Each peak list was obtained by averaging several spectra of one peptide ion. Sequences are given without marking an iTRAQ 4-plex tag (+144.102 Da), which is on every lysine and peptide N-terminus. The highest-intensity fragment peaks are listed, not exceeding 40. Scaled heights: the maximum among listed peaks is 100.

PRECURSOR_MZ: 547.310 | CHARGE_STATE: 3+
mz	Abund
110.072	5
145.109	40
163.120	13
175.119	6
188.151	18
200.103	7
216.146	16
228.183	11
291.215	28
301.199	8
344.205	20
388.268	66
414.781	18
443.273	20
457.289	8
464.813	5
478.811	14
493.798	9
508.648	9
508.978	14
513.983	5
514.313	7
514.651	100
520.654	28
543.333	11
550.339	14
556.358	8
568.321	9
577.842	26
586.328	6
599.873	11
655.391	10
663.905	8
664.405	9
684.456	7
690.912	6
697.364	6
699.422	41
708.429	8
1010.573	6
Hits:
1. AQVLKQES(+79.97)PK	99%
Molecular formula: C61[13C]9H123N17[15N]3O22P | Theoretical neutral mass: 1638.9071 Da | Share of listed intensity explained: 68% | Cleavages seen: 9 of 9 | Source protein: Coiled-coil domain-containing protein 88B (Ccdc88b, Q4QRL3) | Order not shown by the fragments: none
Explained peaks: 514.651 -> precursor-H3PO4+++ | 388.268 -> y2 | 145.109 -> intact tag | 291.215 -> y1 | 577.842 -> b8-H3PO4++ | 443.273 -> b3 | 344.205 -> b2 | 414.781 -> b5++ | 188.151 -> a1 | 216.146 -> b1 | 478.811 -> b6++ | 550.339 -> y7-H3PO4++ | 599.873 -> y8-H3PO4++ | 543.333 -> b7++ | 493.798 -> y6-H3PO4++ | 664.405 -> y9-H3PO4++ isotope | 663.905 -> y9-H3PO4++ | 556.358 -> b4 | 457.289 -> y3-H3PO4 | 586.328 -> y4-H3PO4

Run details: Species sampled: Mus musculus. The technique used to fragment the peptides was HCD.